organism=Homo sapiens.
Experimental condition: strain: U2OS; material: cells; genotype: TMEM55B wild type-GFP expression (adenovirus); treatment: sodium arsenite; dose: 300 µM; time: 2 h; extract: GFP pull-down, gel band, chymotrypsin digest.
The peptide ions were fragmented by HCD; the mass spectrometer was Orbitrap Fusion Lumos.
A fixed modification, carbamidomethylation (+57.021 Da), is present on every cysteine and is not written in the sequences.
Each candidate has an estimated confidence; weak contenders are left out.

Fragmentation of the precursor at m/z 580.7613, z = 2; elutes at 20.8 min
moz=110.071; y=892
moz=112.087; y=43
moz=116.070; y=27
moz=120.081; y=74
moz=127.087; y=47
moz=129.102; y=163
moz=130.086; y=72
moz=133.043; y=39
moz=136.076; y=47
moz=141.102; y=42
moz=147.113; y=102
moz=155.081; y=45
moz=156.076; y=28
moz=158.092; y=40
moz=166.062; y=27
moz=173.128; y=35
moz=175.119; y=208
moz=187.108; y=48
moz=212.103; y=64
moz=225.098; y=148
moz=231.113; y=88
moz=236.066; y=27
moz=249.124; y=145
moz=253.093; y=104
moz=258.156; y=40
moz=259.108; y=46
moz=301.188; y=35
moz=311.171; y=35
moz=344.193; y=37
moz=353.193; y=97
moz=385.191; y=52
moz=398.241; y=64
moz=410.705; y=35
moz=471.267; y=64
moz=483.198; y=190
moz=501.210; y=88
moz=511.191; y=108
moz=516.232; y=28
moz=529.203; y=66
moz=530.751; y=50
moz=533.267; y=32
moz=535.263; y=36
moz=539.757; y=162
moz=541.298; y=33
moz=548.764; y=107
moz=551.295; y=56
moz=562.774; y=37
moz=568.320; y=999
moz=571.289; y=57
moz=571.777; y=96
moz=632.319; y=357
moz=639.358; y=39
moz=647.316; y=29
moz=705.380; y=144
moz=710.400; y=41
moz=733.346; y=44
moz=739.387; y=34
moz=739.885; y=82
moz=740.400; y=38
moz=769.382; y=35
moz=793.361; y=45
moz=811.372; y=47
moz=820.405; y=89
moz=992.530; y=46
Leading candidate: EFDHPNVM(+15.99)R
Confidence: 0.99
Modified residues: oxidation on M8
Molecular formula: C49H73N15O16S
Calculated monoisotopic mass: 1159.5080 Da
Error: +0.0 ppm
Intensity explained: 60%
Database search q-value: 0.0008
Measured neutral mass: 1159.508 Da
Residues whose order the peaks leave open: F2-D3, N6-M8
Annotated peaks:
110.071  imm H
112.087  imm R-NH3
120.081  imm F
158.092  y1-NH3
175.119  y1
249.124  a2
258.156  y2-CH4SO
259.108  b2-H2O
311.171  int. PNV
353.193  y6-CH4SO 2+
385.191  y6 2+
471.267  y4-CH4SO
501.210  a4
511.191  b4-H2O
516.232  y8 2+
529.203  b4
535.263  y4
548.764  precursor-CH4SO 2+
568.320  y5-CH4SO
632.319  y5
705.380  y6-CH4SO
769.382  y6
820.405  y7-CH4SO